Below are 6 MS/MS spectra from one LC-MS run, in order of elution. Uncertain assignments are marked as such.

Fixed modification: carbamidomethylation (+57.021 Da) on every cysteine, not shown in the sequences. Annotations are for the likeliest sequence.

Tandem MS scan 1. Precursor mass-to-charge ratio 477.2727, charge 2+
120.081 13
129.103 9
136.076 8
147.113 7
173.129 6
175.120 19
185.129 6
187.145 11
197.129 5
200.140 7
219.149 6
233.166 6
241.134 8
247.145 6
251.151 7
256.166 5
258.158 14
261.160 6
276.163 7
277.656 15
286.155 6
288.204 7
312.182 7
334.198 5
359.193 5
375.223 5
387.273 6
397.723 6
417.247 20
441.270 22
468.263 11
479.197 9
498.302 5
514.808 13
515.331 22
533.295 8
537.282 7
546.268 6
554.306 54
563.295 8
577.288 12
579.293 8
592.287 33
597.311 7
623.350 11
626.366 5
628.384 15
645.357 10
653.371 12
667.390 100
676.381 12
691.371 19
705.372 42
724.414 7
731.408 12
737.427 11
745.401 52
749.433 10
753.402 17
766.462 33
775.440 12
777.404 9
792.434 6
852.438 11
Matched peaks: y1+ at 175.120 | a2+ at 258.158 | y4++ at 277.656 | b2+ at 286.155 | y5++ at 334.198 | y6-NH3++ at 375.223 | y3+ at 417.247 | precursor-NH3++ at 468.263 | y4-NH3+ at 537.282 | y4+ at 554.306 | y5+ at 667.390 | y6-NH3+ at 749.433 | y6+ at 766.462
Putative IDs:
1. WVIHIER picked at isotope +1 (75%)
2. something unlisted (25%)

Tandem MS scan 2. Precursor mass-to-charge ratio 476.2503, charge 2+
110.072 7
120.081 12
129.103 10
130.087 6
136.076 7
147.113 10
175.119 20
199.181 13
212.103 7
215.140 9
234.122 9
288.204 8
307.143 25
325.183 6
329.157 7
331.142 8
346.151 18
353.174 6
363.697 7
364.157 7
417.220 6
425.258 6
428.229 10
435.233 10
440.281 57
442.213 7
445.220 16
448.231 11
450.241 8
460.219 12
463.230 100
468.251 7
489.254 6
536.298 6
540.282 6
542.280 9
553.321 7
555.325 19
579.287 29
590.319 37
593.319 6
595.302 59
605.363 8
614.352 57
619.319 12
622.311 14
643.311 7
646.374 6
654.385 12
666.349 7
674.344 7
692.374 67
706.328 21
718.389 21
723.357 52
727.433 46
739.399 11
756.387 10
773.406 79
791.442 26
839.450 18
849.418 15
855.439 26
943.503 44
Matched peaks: no assignments
Putative IDs: unidentified

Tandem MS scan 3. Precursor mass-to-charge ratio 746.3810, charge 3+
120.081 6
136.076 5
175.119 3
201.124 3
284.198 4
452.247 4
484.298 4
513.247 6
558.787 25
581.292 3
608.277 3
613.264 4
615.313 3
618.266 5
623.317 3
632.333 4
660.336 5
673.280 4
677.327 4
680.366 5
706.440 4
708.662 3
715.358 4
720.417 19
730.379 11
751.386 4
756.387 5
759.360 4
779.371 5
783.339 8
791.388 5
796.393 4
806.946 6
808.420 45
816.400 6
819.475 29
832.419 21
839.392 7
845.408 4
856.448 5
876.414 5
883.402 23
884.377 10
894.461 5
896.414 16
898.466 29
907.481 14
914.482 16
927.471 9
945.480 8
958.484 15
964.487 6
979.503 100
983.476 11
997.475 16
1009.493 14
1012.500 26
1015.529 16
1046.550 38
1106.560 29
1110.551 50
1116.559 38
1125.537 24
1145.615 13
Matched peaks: no assignments
Putative IDs: unassigned
Part of the spectrum fits: DLFHCVSFTLPR (2+), giving y1+ at 175.119 | b4+ at 513.247 | b5+ at 673.280 | y7+ at 819.475 | y8+ at 979.503 | y9+ at 1116.559

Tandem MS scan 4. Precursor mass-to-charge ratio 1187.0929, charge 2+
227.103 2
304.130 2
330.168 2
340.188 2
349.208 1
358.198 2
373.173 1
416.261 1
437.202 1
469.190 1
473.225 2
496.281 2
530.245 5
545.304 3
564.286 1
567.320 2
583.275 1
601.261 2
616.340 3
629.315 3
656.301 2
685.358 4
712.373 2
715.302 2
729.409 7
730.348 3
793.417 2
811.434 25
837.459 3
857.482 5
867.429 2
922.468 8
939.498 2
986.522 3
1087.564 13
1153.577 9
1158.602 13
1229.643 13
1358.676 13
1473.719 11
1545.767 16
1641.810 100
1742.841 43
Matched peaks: b3-H2O+ at 304.130 | y3+ at 349.208 | y4+ at 496.281 | int. PFAFT at 564.286 | y5+ at 567.320 | y7-H2O+ at 793.417 | y7+ at 811.434 | y8-NH3+ at 922.468 | y8+ at 939.498 | y10+ at 1153.577 | b16-H2O+ at 1641.810
Putative IDs:
1. SSFINSVSNANVDVQPFAFTTK (90%)
Intensity explained: 45%; Taxon: Toxoplasma gondii

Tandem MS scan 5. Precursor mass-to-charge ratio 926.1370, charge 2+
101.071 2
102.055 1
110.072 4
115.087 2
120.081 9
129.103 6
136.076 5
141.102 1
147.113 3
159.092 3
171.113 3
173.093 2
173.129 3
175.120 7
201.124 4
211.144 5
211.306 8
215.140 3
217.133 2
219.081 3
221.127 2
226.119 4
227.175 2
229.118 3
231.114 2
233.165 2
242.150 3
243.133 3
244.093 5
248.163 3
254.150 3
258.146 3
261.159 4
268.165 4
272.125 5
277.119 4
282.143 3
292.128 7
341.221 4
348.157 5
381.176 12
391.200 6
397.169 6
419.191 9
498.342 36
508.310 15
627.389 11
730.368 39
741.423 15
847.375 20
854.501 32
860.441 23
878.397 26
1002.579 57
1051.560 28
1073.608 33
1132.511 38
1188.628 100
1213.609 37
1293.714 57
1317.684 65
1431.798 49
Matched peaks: no assignments
Putative IDs: no peptide assigned

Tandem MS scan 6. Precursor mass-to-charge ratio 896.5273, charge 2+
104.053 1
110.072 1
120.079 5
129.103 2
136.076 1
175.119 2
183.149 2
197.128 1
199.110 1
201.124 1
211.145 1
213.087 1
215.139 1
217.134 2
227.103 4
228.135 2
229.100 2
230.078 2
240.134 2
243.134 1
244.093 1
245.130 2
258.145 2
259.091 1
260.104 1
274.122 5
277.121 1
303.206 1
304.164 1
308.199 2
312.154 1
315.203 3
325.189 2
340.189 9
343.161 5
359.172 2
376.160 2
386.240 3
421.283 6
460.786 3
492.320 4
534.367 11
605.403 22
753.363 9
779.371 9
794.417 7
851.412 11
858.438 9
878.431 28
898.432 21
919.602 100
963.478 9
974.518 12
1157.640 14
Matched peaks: immonium M at 104.053 | immonium F at 120.079 | y1-H2O+ at 129.103 | y2-NH3+ at 201.124 | int. APA at 240.134 | b3+ at 274.122 | int. LPP at 308.199 | y3+ at 315.203 | int. PEL at 340.189 | y4+ at 386.240 | int. LLPP at 421.283 | int. PPLII at 534.367 | int. PPLIIA at 605.403 | y9+ at 919.602
Putative IDs:
1. AAMFPELLPPLIIAPAK (25%)
2. something unlisted (75%)

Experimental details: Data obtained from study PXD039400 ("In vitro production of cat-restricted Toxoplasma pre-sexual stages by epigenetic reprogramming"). Organisms in this study: Homo sapiens and Toxoplasma gondii RH. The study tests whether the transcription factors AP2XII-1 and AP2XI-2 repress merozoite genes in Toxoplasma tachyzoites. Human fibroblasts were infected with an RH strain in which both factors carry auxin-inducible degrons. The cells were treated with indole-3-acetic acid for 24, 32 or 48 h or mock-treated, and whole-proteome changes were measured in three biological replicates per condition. Experimental condition: strain: RH AP2XII-1 mAID / AP2XI-2 mAID; material: infected human foreskin fibroblast cells; genotype: AP2XII-1 and AP2XI-2 conditional double knockdown (auxin-inducible degron); treatment: indole-3-acetic acid (AP2 depletion); time: 48 h; medium: DMEM with 10% fetal bovine serum. Protease used: trypsin. Instrument: Q Exactive HF.